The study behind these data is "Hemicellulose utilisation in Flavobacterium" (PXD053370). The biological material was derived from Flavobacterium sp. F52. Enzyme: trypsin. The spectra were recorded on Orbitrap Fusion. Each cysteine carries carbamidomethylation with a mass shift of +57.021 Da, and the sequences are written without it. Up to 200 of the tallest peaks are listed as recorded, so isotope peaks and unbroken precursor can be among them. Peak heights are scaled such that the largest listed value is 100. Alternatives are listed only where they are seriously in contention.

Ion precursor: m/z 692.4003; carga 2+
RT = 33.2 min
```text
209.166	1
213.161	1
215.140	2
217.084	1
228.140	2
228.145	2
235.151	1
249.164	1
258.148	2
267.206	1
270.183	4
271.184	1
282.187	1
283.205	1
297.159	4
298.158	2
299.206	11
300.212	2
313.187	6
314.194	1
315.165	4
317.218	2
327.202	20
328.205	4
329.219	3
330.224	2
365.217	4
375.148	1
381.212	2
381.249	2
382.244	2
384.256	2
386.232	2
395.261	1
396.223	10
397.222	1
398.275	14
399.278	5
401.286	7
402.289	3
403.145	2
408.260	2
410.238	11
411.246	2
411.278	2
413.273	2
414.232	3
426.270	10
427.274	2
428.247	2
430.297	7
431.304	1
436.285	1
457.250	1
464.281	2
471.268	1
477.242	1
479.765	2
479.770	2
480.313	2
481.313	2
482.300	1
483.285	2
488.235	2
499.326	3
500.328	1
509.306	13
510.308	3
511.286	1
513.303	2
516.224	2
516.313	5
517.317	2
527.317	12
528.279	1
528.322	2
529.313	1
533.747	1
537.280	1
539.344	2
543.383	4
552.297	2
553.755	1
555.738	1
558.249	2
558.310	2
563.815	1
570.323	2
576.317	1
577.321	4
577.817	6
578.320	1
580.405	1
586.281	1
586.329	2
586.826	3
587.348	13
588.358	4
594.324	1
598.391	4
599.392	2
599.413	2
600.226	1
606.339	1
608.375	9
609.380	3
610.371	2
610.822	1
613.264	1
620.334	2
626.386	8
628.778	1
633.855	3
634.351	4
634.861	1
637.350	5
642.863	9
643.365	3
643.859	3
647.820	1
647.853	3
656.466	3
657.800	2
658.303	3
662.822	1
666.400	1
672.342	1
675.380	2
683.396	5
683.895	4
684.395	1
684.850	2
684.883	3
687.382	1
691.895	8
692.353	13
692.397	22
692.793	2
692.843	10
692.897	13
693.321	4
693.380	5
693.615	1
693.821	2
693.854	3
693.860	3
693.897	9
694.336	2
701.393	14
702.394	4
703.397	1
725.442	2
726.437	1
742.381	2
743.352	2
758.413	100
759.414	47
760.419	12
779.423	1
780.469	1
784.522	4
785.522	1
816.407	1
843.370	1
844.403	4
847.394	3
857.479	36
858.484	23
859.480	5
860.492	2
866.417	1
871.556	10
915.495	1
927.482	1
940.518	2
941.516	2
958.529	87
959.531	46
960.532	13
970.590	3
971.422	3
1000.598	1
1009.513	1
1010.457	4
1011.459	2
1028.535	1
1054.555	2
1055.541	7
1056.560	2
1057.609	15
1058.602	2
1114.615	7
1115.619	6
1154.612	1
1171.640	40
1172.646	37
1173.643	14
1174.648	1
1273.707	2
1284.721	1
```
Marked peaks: y3 = 401.286, y4 = 516.313, y5 = 587.348, y6 = 701.393, y7 = 758.413, y8 = 857.479, y9 = 958.529, y9++ = 479.770, y11 = 1114.615, y12 = 1171.640, y12++ = 586.329, y13 = 1284.721, y13++ = 642.863, b2 = 213.161, b3 = 270.183, b4 = 327.202, b5 = 426.270, b6 = 527.317, b7 = 626.386, y3-NH3 = 384.256, y5-NH3 = 570.323, y9-H2O = 940.518, y12-NH3 = 1154.612, y12-H2O++ = 577.321, y13-H2O++ = 633.855, y13-NH3++ = 634.351, b5-H2O = 408.260, b6-H2O = 509.306, b7-H2O = 608.375, a4 = 299.206, a5 = 398.275, a6 = 499.326, a7 = 598.391, prec++ = 692.397, internal GGVT = 315.165, b3 M+1 = 271.184, a4 M+1 = 300.212, b4 M+1 = 328.205, a5 M+1 = 399.278, y3 M+1 = 402.289, b5 M+1 = 427.274, a6 M+1 = 500.328, b6-H2O M+1 = 510.308, y4 M+1 = 517.317, b6 M+1 = 528.322, y12-H2O++ M+1 = 577.817, y12-H2O++ M+2 = 578.320, y12++ M+1 = 586.826, a7 M+1 = 599.392, b7-H2O M+1 = 609.380, y13++ M+1 = 643.365, prec++ M+1 = 692.897, y6 M+1 = 702.394, y6 M+2 = 703.397, y7 M+1 = 759.414, y7 M+2 = 760.419, y8 M+1 = 858.484, y8 M+2 = 859.480, y9-H2O M+1 = 941.516, y9 M+1 = 959.531, y9 M+2 = 960.532, y11 M+1 = 1115.619, y12 M+1 = 1172.646, y12 M+2 = 1173.643, y12 M+3 = 1174.648
Matches:
  VLGGVTVGNADLIR [0.99]
PTMs: none
Monoisotopic mass: 1382.7882 Da
Intensity explained: 68%
Bond coverage: 11 of 13
Observed mass: 1382.786 Da
Residues the ladder does not order: L12-R14